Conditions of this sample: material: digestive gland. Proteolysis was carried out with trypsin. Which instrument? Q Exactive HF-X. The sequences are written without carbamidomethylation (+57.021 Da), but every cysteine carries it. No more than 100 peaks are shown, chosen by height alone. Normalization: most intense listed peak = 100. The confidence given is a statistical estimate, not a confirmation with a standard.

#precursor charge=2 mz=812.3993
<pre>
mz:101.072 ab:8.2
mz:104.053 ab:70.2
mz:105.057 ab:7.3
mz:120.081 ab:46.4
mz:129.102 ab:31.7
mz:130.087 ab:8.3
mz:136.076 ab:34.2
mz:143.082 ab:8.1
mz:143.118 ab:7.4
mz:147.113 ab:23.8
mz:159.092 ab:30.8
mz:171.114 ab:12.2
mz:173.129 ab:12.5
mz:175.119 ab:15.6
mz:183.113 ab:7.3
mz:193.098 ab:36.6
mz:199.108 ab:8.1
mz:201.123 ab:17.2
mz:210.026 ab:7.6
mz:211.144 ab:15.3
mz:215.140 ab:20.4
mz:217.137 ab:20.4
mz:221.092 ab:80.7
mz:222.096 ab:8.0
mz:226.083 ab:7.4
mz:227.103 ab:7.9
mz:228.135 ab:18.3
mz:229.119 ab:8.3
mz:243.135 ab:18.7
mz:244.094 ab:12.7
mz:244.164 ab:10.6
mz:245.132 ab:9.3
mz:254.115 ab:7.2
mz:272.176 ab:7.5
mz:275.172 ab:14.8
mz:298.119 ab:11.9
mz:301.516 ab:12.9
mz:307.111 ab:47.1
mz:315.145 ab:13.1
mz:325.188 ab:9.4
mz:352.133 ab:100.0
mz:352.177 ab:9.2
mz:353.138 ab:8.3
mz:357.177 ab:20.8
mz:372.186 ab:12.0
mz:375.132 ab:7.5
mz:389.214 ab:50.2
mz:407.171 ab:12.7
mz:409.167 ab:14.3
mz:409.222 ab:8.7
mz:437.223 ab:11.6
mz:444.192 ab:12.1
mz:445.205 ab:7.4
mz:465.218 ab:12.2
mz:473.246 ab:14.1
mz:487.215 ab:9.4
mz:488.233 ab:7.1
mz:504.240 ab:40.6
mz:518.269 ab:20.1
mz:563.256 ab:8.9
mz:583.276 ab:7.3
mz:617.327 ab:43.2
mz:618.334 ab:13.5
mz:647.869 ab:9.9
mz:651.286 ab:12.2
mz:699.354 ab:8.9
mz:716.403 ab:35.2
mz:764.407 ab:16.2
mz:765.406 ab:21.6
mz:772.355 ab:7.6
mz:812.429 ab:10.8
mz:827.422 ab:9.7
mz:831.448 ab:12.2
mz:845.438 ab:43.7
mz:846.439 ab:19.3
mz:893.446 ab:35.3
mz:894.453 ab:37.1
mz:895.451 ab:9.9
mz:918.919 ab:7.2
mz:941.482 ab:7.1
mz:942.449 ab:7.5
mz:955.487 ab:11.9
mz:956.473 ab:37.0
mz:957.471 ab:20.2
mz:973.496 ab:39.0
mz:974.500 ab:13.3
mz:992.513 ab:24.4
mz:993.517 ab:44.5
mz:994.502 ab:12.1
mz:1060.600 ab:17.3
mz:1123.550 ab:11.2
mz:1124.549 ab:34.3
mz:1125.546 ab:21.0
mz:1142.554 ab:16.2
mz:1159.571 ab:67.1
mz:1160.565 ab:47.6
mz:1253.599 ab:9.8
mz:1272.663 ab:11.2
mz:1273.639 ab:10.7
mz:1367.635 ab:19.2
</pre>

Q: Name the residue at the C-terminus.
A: Residue: lysine (K).

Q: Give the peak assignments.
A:
- 147.113: y1
- 275.172: y3
- 389.214: y4
- 504.240: y5
- 617.327: y6
- 716.403: y7
- 845.438: y8
- 973.496: y9
- 1159.571: y10
- 1272.663: y11
- 221.092: b2
- 352.133: b3
- 465.218: b4
- 129.102: y1-H2O
- 130.087: y1-NH3
- 201.123: y2-NH3
- 372.186: y4-NH3
- 487.215: y5-NH3
- 827.422: y8-H2O
- 955.487: y9-H2O
- 956.473: y9-NH3
- 1142.554: y10-NH3
- 193.098: a2
- 437.223: a4
- 217.137: int. MI-CO
- 229.119: int. EV
- 245.132: int. MI
- 315.145: int. WQ
- 357.177: int. QEV
- 101.072: Q immonium
- 104.053: M immonium
- 136.076: Y immonium
- 159.092: W immonium
- 105.057: M immonium isotope
- 222.096: b2 isotope
- 353.138: b3 isotope
- 618.334: y6 isotope
- 846.439: y8 isotope
- 957.471: y9-NH3 isotope
- 974.500: y9 isotope
- 1160.565: y10 isotope

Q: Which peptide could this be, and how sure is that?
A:
* GYMIWQEVIDNGAK [0.99]